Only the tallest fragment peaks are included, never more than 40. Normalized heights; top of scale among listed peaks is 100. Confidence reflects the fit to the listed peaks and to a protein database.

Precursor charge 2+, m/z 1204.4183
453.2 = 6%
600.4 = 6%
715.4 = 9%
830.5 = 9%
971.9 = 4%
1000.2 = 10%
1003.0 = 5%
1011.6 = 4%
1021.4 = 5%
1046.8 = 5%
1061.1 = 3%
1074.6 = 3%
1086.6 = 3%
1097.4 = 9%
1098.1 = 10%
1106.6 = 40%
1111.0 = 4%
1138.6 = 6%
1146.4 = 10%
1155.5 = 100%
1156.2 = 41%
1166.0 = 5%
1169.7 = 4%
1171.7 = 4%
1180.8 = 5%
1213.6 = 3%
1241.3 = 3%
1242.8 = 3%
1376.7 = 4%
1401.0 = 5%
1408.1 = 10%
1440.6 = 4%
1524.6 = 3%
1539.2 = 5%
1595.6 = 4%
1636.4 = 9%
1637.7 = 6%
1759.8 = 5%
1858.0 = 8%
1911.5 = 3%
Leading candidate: GIVEDEEDLS[+79.9663]S[+79.9663]DEDDFYDR, 99%
Modified residues: phosphorylation on S10 and phosphorylation on S11; Precursor mass error: -3.4 ppm; Bonds covered: 7 of 18; Observed mass: 2406.822 Da; Stretches of unproven order: G1-E7, D8-L9, S11-E13, Y17-R19
Identified fragments: parent-H3PO4++ = 1155.5, b9+ = 1000.2, y10+ = 1408.1, y12+ = 1636.4, y6+ = 830.5, y5+ = 715.4, y4+ = 600.4, y3+ = 453.2, b14-H3PO4+ = 1595.6, y9+ = 1241.3, y15-H3PO4+ = 1911.5

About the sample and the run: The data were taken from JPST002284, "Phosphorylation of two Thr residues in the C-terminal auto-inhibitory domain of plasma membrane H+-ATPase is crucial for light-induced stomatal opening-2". This one is from Arabidopsis thaliana. Digestion protease: trypsin. Data were collected on LTQ Orbitrap. MS2 resolution: low (0.5 m/z tolerance).